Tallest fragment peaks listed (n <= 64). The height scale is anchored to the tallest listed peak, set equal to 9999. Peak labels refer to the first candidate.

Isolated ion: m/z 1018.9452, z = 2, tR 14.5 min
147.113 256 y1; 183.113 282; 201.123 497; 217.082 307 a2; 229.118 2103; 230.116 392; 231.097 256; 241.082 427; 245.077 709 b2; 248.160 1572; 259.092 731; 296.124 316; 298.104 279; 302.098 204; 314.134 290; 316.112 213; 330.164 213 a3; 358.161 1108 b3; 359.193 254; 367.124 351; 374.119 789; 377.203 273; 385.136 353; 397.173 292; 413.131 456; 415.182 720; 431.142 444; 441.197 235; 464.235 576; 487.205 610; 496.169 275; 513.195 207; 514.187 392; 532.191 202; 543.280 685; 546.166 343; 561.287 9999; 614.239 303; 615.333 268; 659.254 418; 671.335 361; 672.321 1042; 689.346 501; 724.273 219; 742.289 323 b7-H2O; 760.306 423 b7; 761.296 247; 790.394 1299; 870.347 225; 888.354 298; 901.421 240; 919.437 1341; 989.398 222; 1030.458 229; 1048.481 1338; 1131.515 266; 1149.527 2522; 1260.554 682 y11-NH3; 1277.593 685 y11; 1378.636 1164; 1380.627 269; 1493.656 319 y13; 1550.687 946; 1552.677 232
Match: EDIDAESSFSLNM(ox)NFSSK (fairly confident, 90%)
Modifications: oxidation on M13; Elemental formula: C85H129N21O35S; Calculated mass: 2035.8681 Da; Precursor error: +3.8 ppm; Bond coverage: 5 of 17; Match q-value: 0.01; Taxon: Homo sapiens; Measured neutral mass: 2035.876 Da

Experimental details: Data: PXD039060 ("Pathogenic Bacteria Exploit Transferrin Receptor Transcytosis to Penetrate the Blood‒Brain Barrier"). Sample from Homo sapiens. The sample: strain: HBMEC (human brain microvascular endothelial cells). Digestion enzyme: trypsin. The mass spectrometer used was Q Exactive HF, with HCD as the fragmentation method.